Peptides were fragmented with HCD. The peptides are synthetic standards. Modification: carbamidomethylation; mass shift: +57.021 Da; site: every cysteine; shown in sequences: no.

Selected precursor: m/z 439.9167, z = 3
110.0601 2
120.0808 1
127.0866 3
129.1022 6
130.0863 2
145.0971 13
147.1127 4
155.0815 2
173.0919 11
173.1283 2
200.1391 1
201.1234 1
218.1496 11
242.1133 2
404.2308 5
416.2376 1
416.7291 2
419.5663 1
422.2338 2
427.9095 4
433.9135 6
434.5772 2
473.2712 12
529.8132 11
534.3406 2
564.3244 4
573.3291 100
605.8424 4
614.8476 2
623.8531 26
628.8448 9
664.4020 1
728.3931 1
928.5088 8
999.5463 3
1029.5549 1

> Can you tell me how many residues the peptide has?
Its length is 12 residues.

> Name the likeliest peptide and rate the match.
ATSILRESLEAK
Estimated confidence: 99%

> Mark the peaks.
y1 147.1127
y2 218.1496
y7²⁺ 416.7291
y8²⁺ 473.2712
y9²⁺ 529.8132
y10²⁺ 573.3291
y11²⁺ 623.8531
y11³⁺ 416.2376
b2 173.0919
y1-H2O 129.1022
y1-NH3 130.0863
y2-H2O 200.1391
y2-NH3 201.1234
y8-NH3 928.5088
y10-H2O²⁺ 564.3244
y11-H2O²⁺ 614.8476
b2-H2O 155.0815
b3-H2O 242.1133
a2 145.0971
prec-H2O³⁺ 433.9135